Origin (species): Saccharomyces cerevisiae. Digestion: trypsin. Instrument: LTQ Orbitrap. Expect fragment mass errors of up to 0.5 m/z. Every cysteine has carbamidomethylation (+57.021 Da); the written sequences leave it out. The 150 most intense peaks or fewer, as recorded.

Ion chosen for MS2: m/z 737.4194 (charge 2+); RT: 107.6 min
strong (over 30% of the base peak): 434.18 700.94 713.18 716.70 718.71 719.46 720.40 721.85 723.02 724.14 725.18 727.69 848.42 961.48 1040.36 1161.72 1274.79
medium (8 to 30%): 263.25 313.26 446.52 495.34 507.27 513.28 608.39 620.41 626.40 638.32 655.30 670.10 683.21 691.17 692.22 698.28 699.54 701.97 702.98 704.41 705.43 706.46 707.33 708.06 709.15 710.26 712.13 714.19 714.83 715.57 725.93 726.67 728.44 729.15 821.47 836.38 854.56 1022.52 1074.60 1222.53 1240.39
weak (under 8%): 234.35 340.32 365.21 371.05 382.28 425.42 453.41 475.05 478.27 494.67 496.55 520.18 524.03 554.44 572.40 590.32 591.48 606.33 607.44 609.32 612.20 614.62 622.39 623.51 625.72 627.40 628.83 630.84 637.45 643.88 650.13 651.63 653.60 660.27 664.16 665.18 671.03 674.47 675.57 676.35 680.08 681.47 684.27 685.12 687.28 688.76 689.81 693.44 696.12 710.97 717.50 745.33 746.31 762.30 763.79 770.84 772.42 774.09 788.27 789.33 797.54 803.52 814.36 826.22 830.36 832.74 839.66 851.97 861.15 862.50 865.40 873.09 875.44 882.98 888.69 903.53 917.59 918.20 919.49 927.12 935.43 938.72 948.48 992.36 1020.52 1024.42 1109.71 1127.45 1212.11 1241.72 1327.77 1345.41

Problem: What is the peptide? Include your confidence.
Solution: AQISIIDIWSISK
Est. probability: 99%
Also possible: none found

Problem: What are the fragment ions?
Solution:
b3	313.26
b4-H2O	382.28
y4	434.18
b5-H2O	495.34
b5	513.28
b6-H2O	608.39
y5	620.41
b6	626.40
b6 isotope	627.40
parent-H2O++	728.44
b8-H2O	836.38
y7	848.42
b8	854.56
y8	961.48
b9-H2O	1022.52
b9	1040.36
y9	1074.60
b10	1127.45
y10	1161.72
b11-H2O	1222.53
y11	1274.79
b12	1327.77